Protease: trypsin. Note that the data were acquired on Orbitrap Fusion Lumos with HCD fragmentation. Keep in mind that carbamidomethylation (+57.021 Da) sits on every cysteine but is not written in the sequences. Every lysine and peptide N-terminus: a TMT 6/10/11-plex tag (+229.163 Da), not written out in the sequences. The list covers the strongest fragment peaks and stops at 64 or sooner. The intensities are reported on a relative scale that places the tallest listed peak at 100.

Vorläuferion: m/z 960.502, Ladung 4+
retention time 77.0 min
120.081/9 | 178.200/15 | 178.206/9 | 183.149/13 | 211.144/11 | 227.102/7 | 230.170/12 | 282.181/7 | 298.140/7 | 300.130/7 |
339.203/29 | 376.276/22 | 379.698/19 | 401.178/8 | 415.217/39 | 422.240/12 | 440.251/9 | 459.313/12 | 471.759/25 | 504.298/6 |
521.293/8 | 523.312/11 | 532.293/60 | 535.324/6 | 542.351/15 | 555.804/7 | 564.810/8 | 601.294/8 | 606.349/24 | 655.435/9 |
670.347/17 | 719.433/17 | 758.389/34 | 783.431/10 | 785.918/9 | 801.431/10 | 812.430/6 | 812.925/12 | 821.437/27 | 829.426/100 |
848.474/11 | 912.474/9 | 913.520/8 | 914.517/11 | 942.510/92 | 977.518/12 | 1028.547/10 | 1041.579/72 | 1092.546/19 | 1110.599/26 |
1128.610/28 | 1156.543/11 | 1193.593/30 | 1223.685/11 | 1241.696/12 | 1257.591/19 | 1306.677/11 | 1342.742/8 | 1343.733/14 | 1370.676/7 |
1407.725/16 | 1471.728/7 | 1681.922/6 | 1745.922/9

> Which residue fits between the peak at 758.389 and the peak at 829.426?
Gap 71.037: alanine (A), residue mass 71.037.

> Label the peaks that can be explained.
y1 +K (376.276) | y2 +M(+15.99) (523.312) | y3 +M(+15.99) (670.347) | y4 +I (783.431) | y5 +E (912.474) | y7 +DE (1156.543) | y8 +T (1257.591) | y9 +L (1370.676) | y10 +T (1471.728) | b3 +SSQ (532.293) | b5 +PE (758.389) | b6 +A (829.426) | b7 +L (942.510) | b8 +V (1041.579) | b9 +S (1128.610) | b10 +L (1241.696) | b11 +T (1342.742) | y2-64 (459.313) | y3-64 (606.349) | y4-64 (719.433) | y5-64 (848.474) | y6-64 (977.518) | y7-64 (1092.546) | y8-64 (1193.593) | y9-64 (1306.677) | y10-64 (1407.725) | y13-64 (1745.922) | b9-18 (1110.599) | b10-18 (1223.685) | a3 (504.298) | a6 (801.431) | a7 (914.517) | internal PL-28 (183.149) | internal PL (211.144) | internal PE (227.102) | internal APL (282.181) | internal PEA (298.140) | internal NNA (300.130) | internal PLQ (339.203) | internal TNNA (401.178) | internal PLQT (440.251) | imm. F (120.081) | whole tag (230.170)

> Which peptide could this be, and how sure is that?
SSQPEALVSLTNNAVAFAPLQTLTDEEIM(+15.99)M(+15.99)K [0.99]

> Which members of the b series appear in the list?
b3, b5, b6, b7, b8, b9, b10 and b11.

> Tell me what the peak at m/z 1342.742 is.
m/z 1342.742 is b11: the first 11 residues (SSQPEALVSLT), charge 1+.

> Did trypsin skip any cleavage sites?
None.